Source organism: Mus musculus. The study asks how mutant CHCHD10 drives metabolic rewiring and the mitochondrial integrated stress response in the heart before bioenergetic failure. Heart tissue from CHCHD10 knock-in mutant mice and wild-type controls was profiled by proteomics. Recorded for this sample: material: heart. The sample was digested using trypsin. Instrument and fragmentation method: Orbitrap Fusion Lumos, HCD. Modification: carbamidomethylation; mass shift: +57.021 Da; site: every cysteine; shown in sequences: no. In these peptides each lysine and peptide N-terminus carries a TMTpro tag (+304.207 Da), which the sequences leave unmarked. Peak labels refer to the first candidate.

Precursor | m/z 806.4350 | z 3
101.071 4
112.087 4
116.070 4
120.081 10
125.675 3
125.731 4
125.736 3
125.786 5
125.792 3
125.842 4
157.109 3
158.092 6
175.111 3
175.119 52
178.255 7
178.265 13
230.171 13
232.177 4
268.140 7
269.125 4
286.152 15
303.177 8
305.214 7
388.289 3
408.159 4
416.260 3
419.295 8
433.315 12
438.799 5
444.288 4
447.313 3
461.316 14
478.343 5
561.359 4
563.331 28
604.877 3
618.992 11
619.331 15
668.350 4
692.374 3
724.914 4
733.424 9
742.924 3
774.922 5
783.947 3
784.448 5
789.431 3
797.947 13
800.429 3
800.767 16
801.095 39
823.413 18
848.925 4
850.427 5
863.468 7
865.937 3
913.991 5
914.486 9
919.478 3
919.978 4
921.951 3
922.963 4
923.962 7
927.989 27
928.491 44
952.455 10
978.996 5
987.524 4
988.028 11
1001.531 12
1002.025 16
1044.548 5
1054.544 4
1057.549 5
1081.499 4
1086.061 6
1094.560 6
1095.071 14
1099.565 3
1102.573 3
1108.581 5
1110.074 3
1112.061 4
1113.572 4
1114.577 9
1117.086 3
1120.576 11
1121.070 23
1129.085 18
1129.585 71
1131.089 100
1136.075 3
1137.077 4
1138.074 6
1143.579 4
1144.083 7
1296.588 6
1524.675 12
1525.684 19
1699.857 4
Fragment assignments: 175.119 y1 +R, 303.177 y2 +Q, 416.260 y3 +I, 563.331 y4 +F, 692.374 y5 +E, 823.413 y6 +M, 952.455 y7 +E, 1081.499 y8 +E, 1296.588 y10 +SQ, 1524.675 y12 +PM, 978.996 y13²⁺ +K, 461.316 b1 +R, 447.313 b2²⁺ +K, 561.359 b4²⁺ +PM, 604.877 b5²⁺ +S, 733.424 b7²⁺ +QE, 797.947 b8²⁺ +E, 863.468 b9²⁺ +M, 927.989 b10²⁺ +E, 1001.531 b11²⁺ +F, 157.109 y1-H2O, 158.092 y1-NH3, 286.152 y2-NH3, 438.799 b2-NH3²⁺, 724.914 b7-NH3²⁺, 789.431 b8-NH3²⁺, 919.478 b10-NH3²⁺, 1113.572 b13-NH3²⁺, 800.429 p-H2O³⁺, 800.767 p-NH3³⁺, 408.159 internal-MEF, 101.071 immonium Q, 112.087 immonium R-NH3, 120.081 immonium F, 305.214 intact tag, 801.095 p-NH3³⁺ iso1, 919.978 b10-NH3²⁺ iso1, 928.491 b10²⁺ iso1, 1002.025 b11²⁺ iso1, 1525.684 y12 iso1
Sequences that fit:
- RKPMSQEEMEFIQR - very strong, 99%
Calculated mass: 2416.2852 Da | Intensity explained: 46% | Cleavages seen: 12 of 13 | Observed mass: 2416.283 Da